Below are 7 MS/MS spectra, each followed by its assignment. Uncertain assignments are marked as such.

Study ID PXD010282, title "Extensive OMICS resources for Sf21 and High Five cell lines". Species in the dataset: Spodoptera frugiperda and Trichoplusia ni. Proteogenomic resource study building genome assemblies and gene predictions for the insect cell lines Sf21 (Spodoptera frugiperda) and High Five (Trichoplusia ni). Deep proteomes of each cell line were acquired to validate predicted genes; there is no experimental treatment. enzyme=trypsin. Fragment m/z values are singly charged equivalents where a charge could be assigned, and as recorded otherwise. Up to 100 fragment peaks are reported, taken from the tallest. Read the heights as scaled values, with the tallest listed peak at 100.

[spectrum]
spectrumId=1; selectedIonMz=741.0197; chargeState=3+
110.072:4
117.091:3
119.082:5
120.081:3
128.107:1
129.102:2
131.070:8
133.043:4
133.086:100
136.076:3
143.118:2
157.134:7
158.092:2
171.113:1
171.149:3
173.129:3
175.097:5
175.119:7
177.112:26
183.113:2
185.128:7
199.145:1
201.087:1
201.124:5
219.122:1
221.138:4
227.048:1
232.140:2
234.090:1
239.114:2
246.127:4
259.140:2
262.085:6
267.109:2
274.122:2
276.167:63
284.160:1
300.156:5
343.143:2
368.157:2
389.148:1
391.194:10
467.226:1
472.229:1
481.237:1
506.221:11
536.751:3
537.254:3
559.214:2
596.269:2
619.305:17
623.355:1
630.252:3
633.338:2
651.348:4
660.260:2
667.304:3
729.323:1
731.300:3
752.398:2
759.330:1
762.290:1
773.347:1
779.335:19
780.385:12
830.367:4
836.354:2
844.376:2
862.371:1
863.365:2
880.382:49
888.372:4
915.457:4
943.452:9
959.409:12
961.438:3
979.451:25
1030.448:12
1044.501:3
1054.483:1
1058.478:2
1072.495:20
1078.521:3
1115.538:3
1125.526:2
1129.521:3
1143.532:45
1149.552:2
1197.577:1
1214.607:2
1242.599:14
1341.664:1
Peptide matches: unidentified

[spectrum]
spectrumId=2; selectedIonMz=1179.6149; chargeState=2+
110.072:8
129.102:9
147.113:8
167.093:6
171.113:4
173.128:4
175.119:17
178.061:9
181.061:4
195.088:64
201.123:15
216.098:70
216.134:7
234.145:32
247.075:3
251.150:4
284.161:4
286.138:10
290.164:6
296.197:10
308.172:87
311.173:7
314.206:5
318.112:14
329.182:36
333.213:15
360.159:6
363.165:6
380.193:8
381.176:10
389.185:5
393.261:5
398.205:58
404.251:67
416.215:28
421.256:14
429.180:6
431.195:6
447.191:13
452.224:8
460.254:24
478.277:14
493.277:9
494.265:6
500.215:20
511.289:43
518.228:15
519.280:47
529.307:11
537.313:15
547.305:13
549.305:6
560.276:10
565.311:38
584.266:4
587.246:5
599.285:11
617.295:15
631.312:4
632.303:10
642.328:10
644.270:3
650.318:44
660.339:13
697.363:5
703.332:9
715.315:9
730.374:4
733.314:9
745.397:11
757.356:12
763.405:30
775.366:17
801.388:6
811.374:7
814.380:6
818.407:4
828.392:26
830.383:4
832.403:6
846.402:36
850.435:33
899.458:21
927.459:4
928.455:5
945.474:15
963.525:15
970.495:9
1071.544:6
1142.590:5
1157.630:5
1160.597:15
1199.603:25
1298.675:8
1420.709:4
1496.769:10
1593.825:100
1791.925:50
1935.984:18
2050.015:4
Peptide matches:
#1 GHLLGSPTPPTVGATAPVAGDVADR picked at isotope +2, probability 99%
Cleavages seen: 17 of 24
Residues the ladder does not order: G1-H2, P7-T8, P10-T11, P17-V18, G20-D21, V22-D24
Identified fragments: 175.119: y1, 460.254: y4, 632.303: y6, 703.332: y7, 899.458: y9, 970.495: y10, 1071.544: y11, 1142.590: y12, 1199.603: y13, 1298.675: y14, 1496.769: y16, 1593.825: y17, 1791.925: y19, 1935.984: y21, 195.088: b2, 308.172: b3, 421.256: b4, 478.277: b5, 565.311: b6, 763.405: b8, 1157.630: b12, 290.164: b3-18, 547.305: b6-18, 745.397: b8-18, 167.093: a2, 393.261: a4, 537.313: a6, 286.138: internal-SPT, 329.182: internal-TVGA, 494.265: internal-PTPPT, 110.072: immonium H

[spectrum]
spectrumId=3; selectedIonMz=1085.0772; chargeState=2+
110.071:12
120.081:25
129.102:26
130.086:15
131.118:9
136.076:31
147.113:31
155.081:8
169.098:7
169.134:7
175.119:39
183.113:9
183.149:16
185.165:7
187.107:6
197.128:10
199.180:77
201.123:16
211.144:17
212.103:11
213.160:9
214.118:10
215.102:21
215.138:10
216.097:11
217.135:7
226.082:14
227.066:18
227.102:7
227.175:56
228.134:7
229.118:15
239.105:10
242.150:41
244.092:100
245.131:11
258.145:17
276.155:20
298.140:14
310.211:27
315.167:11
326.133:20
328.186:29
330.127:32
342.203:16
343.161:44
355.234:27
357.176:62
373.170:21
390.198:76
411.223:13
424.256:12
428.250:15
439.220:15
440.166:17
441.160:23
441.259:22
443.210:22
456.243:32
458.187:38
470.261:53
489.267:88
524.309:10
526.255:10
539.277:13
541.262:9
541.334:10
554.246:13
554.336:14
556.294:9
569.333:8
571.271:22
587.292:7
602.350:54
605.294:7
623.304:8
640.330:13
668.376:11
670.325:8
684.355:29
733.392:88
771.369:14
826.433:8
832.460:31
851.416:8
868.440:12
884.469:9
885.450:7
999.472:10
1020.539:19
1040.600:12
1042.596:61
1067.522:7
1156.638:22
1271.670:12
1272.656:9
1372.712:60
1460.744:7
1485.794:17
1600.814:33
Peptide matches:
#1 ILQDVDITDNPLVMIVNEK, probability 99%
Cleavages seen: 16 of 18
Peptide ends: one end was not made by the enzyme
Residues the ladder does not order: P11-L12
Identified fragments: 147.113: y1, 276.155: y2, 390.198: y3, 489.267: y4, 602.350: y5, 733.392: y6, 832.460: y7, 1042.596: y9, 1156.638: y10, 1271.670: y11, 1372.712: y12, 1485.794: y13, 1600.814: y14, 227.175: b2, 355.234: b3, 470.261: b4, 569.333: b5, 684.355: b6, 129.102: y1-18, 130.086: y1-17, 258.145: y2-18, 373.170: y3-17, 199.180: a2, 541.334: a5, 183.149: internal-PL-28, 185.165: internal-LV-28, 187.107: internal-DV-28, 197.128: internal-IT-18, 201.123: internal-DI-28, 211.144: internal-PL, 212.103: internal-NP, 213.160: internal-LV, 214.118: internal-VN, 215.102: internal-DV, 215.138: internal-IT, 216.097: internal-QD-28, 217.135: internal-MI-28, 229.118: internal-DI, 242.150: internal-LQ, 244.092: internal-QD, 245.131: internal-MI, 310.211: internal-PLV, 328.186: internal-VDI, 330.127: internal-DVD, 343.161: internal-QDV, 357.176: internal-LQD, 424.256: internal-NPLV, 443.210: internal-DVDI, 456.243: internal-LQDV, 458.187: internal-QDVD, 554.336: internal-PLVMI

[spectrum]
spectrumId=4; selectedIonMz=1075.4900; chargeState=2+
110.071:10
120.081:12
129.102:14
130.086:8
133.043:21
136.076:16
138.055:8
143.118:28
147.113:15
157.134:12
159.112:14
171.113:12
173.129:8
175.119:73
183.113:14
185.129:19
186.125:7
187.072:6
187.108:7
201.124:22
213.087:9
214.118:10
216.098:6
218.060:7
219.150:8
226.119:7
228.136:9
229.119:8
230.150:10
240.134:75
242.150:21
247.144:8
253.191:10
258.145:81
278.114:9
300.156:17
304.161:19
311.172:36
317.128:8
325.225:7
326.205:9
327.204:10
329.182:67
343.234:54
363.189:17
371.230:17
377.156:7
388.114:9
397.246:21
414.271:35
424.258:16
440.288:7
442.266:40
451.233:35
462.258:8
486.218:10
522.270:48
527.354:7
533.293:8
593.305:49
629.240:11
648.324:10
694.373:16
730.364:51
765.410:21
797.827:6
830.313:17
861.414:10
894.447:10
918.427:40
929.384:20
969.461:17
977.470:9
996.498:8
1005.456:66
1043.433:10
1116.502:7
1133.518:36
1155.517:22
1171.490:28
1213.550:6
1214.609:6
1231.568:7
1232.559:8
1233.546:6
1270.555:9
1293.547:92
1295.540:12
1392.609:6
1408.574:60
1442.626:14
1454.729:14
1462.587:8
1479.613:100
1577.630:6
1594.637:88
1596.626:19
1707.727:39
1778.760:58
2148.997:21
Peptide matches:
#1 LSGIALDADC[Carbamidomethyl]QSGMHAAFER picked at isotope +1, probability 99%
Cleavages seen: 17 of 19
Residues the ladder does not order: L1-S2, G13-M14
Identified fragments: 175.119: y1, 304.161: y2, 451.233: y3, 522.270: y4, 593.305: y5, 730.364: y6, 918.427: y8, 1005.456: y9, 1133.518: y10, 1293.547: y11, 1408.574: y12, 1479.613: y13, 1594.637: y14, 797.827: y14^2, 1707.727: y15, 1778.760: y16, 201.124: b2, 258.145: b3, 371.230: b4, 442.266: b5, 1231.568: b12, 1462.587: y13-17, 183.113: b2-18, 240.134: b3-18, 424.258: b5-18, 1213.550: b12-18, 173.129: a2, 230.150: a3, 343.234: a4, 414.271: a5, 2148.997: prec, 143.118: internal-GI-28, 157.134: internal-IA-28, 171.113: internal-GI, 185.129: internal-IA, 187.072: internal-DA, 216.098: internal-QS, 229.119: internal-LD, 242.150: internal-GIA, 300.156: internal-ALD, 329.182: internal-SGIA, 110.071: immonium H, 120.081: immonium F, 133.043: immonium C(cam)

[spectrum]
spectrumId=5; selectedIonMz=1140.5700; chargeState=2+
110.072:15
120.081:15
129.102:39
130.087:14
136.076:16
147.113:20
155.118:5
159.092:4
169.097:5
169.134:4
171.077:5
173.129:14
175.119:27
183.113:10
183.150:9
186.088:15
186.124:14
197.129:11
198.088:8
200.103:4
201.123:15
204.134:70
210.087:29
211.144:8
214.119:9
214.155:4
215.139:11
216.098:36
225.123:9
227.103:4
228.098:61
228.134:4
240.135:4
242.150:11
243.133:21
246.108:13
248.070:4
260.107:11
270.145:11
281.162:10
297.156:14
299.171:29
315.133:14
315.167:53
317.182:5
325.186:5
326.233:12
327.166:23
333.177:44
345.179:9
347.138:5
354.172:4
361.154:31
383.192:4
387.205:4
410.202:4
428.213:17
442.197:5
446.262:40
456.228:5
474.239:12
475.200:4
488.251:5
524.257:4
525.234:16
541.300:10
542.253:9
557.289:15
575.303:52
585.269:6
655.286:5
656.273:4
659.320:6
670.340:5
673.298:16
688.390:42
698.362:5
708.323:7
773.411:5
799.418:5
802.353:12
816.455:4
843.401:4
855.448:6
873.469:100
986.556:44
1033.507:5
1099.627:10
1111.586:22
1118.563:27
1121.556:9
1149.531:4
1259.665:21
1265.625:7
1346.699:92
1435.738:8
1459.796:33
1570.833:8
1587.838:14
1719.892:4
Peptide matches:
#1 GSTVNTMQ[Deamidated]ISC[Carbamidomethyl]LLGQIELEGK picked at isotope +1, probability 55%
#2 GSTVNTMQISC[Carbamidomethyl]LLGQIELEGK picked at isotope +2, probability 30%
Identified fragments for the leading candidate: 147.113: y1, 204.134: y2, 333.177: y3, 446.262: y4, 575.303: y5, 688.390: y6, 816.455: y7, 873.469: y8, 986.556: y9, 1099.627: y10, 1259.665: y11, 1346.699: y12, 1459.796: y13, 1719.892: y15, 246.108: b3, 345.179: b4, 129.102: y1-18, 130.087: y1-17, 186.124: y2-18, 315.167: y3-18, 557.289: y5-18, 799.418: y7-17, 855.448: y8-18, 1570.833: y14-18, 228.098: b3-18, 327.166: b4-18, 442.197: b5-17, 542.253: b6-18, 673.298: b7-18, 802.353: b8-18, 317.182: a4, 173.129: internal-TV-28, 183.113: internal-TV-18, 186.088: internal-GQ, 198.088: internal-NT-18, 201.123: internal-TV, 214.119: internal-VN, 214.155: internal-QI-28, 215.139: internal-Q[Deamidated]I-28, 216.098: internal-NT, 242.150: internal-QI, 243.133: internal-Q[Deamidated]I, 248.070: internal-SC[Carbamidomethyl], 299.171: internal-LGQ, 347.138: internal-NTM, 361.154: internal-ISC[Carbamidomethyl], 387.205: internal-C[Carbamidomethyl]LL, 428.213: internal-GQIE, 474.239: internal-ISC[Carbamidomethyl]L

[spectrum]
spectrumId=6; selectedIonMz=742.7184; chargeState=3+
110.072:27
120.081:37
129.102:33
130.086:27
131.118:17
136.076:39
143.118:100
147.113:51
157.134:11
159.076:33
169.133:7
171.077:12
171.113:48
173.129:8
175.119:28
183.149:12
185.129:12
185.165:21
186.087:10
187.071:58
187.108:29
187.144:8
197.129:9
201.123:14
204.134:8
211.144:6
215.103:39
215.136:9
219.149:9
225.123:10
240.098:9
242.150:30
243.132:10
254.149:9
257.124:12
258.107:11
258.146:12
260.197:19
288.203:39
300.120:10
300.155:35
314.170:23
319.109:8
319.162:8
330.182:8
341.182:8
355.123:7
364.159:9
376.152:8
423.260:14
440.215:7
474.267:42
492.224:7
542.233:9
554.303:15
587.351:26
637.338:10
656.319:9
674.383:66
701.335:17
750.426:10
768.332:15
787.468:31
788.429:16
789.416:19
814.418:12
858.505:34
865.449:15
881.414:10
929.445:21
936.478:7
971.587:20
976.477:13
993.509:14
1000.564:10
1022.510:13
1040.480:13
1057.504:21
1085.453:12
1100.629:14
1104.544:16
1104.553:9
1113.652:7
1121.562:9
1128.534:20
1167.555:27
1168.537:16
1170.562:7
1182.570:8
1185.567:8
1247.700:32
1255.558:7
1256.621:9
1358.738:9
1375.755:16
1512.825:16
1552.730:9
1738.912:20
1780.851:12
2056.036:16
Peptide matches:
#1 AVSTEPEHQFELALSLGELR, probability 99%
Cleavages seen: 15 of 19
Peptide ends: one end was not made by the enzyme
Residues the ladder does not order: A1-V2, T4-E5, P6-E7, G17-E18
Identified fragments: 175.119: y1, 288.203: y2, 474.267: y4, 587.351: y5, 674.383: y6, 787.468: y7, 858.505: y8, 971.587: y9, 1100.629: y10, 1247.700: y11, 1375.755: y12, 1512.825: y13, 1738.912: y15, 2056.036: y18, 171.113: b2, 258.146: b3, 1255.558: b11, 1358.738: y12-17, 341.182: b4-18, 143.118: a2, 300.155: internal-LGE, 314.170: internal-ELA, 364.159: internal-PEH, 542.233: internal-EHQF, 768.332: internal-PEHQFE, 110.072: immonium H, 120.081: immonium F

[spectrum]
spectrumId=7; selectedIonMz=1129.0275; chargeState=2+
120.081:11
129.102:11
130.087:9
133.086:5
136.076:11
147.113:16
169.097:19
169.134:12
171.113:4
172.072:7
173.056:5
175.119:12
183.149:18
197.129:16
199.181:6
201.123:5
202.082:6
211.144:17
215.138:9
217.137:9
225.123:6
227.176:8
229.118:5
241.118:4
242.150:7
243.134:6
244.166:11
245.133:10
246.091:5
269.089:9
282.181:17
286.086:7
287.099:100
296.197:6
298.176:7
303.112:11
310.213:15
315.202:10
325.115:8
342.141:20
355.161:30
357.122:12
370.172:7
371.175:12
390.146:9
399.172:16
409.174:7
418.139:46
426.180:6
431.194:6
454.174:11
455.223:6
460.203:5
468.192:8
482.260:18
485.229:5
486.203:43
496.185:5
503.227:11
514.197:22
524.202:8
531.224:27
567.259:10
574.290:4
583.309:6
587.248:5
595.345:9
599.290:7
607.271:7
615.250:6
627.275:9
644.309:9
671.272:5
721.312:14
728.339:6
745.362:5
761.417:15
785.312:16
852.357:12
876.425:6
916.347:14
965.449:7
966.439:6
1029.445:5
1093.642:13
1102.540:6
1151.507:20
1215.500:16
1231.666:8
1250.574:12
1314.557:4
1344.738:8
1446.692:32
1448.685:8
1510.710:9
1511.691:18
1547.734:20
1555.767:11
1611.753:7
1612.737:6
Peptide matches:
#1 DGNMLITPVVGEIMNFDM[Oxidation]DK picked at isotope +2, probability 99%
Cleavages seen: 15 of 19
Residues the ladder does not order: D1-G2, P8-V9, G11-E12, M18-D19
Identified fragments: 147.113: y1, 409.174: y3, 524.202: y4, 671.272: y5, 785.312: y6, 916.347: y7, 1029.445: y8, 1215.500: y10, 1314.557: y11, 1510.710: y13, 1611.753: y14, 173.056: b2, 287.099: b3, 418.139: b4, 531.224: b5, 644.309: b6, 745.362: b7, 129.102: y1-18, 130.087: y1-17, 460.203: y4-64, 607.271: y5-64, 721.312: y6-64, 852.357: y7-64, 1151.507: y10-64, 1250.574: y11-64, 1446.692: y13-64, 1547.734: y14-64, 269.089: b3-18, 514.197: b5-17, 627.275: b6-17, 728.339: b7-17, 390.146: a4, 503.227: a5, 296.197: internal-PVV, 298.176: internal-TPV, 303.112: internal-GNM, 431.194: internal-GEIM, 482.260: internal-PVVGE, 595.345: internal-PVVGEI, 120.081: immonium F